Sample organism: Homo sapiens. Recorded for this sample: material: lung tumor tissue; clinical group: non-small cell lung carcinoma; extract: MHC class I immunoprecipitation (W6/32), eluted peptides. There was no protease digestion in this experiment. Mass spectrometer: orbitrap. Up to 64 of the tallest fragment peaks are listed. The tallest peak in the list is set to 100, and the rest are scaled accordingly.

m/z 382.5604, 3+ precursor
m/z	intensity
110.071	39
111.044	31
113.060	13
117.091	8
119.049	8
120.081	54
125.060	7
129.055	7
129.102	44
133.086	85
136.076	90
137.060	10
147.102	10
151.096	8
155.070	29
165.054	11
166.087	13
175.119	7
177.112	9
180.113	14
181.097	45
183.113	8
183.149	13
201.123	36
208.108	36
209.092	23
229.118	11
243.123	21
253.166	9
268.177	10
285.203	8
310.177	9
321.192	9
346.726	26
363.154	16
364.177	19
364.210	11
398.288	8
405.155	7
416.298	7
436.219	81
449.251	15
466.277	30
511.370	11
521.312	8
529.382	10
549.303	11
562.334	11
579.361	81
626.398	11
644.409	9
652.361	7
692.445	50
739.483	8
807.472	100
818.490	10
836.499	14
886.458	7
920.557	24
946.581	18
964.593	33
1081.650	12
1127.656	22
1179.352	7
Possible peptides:
  QPLDLIRKY - moderate, 75%
  QPIDLIRKY - very weak, 25%
I/L variants: identical fragment masses.
Observed mass: 1144.659 Da
Marked peaks (first sequence):
- y6, 807.47
- imm Y, 136.08
- b4-H2O, 436.22
- y4, 579.36
- y5, 692.45
- b2-H2O, 208.11
- internal-LD-CO, 201.12
- b8, 964.59
- y3, 466.28
- y5++, 346.73
- y7, 920.56
- b2-NH3, 209.09
- b8-H2O, 946.58
- y3-NH3, 449.25
- b7, 836.50
- internal-LIRK, 511.37
- y4-NH3, 562.33
- b5-H2O, 549.30
- internal-LD, 229.12
- b7-H2O, 818.49
- b3-H2O, 321.19
- y2, 310.18
- internal-RK, 285.20
- internal-IRK, 398.29